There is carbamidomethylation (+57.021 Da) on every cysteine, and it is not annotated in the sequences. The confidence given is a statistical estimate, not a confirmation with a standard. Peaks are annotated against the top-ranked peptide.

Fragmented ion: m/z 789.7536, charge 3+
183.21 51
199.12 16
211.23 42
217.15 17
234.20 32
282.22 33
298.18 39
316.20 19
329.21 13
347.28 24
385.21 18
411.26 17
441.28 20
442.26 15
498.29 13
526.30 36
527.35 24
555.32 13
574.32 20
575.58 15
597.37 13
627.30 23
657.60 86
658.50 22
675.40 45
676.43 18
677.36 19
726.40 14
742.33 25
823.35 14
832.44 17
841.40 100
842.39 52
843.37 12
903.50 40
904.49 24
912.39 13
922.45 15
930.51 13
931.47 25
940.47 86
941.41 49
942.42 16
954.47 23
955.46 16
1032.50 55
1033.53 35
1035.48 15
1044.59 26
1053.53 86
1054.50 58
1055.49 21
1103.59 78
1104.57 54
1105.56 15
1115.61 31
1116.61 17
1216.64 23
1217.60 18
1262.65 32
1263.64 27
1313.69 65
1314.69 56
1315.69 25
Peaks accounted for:
234.20 y2
347.28 y3
904.49 y8
1033.53 y9
1104.57 y10
298.18 b3
597.37 b6
726.40 b7
841.40 b8
940.47 b9
1053.53 b10
954.47 b18(2+)
217.15 y2-NH3
329.21 y3-H2O
823.35 b8-H2O
922.45 b9-H2O
1035.48 b10-H2O or y19(2+)
842.39 b8 13C
941.41 b9 13C
1054.50 b10 13C
1105.56 y10 13C
Proposed sequence: VPTADLEDVLPLAEDITN[Deamidated]ILSK
Probability: 20%
Next best: VPTADLEDVLPLAEDITNILSK as its M+1 isotope, 20%
Either deamidation, or the instrument picked a heavier isotope.
Measured neutral mass: 2366.239 Da

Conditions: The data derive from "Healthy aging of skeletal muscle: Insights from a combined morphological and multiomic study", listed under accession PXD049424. Species sampled: Homo sapiens. Conditions of this sample: material: skeletal muscle biopsy; clinical group: healthy (no neuromuscular disorder); extract: whole tissue protein lysate, tryptic digest. Enzyme: trypsin. These are HCD spectra acquired on Orbitrap Fusion Lumos. Fragments were measured at unit resolution, so match them within 0.5 m/z.